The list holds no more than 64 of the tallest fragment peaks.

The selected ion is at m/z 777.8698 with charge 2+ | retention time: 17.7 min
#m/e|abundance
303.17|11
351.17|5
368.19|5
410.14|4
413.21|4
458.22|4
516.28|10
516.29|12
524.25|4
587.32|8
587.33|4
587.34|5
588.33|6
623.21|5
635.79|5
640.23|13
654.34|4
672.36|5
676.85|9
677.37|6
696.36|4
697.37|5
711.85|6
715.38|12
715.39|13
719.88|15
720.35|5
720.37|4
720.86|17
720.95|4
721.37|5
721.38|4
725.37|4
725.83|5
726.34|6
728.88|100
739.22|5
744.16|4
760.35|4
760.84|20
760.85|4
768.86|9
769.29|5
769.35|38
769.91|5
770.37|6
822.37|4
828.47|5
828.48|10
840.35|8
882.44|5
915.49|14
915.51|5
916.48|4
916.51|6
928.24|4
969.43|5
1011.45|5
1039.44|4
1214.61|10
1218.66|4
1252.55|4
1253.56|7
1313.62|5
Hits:
- NKS[Phospho]TESLQANVQR: 0.80
- NKST[Phospho]ESLQANVQR: 0.20
Measured neutral mass: 1553.725 Da
Peak assignments for the leading candidate:
- 728.88: prec-H3PO4^2
- 769.35: prec-NH3^2
- 640.23: b5
- 715.38: y6
- 303.17: y2
- 516.28: y4
- 1214.61: y11-H3PO4
- 768.86: prec-H2O^2
- 840.35: b7
- 916.51: y8+i
- 711.85: y12-H2O^2
- 915.51: y8
- 623.21: b5-NH3
- 828.47: y7
- 1011.45: a9
- 458.22: internal ESLQ
- 587.33: y5
- 1252.55: b11
- 413.21: b4-H3PO4
- 1039.44: b9
- 410.14: b3

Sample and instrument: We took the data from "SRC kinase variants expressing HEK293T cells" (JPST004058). Species of origin: Homo sapiens. Recorded for this sample: strain: HEK293T; material: cell lysate; extract: TiO2 phosphopeptide enrichment. Enzyme used for proteolysis: trypsin.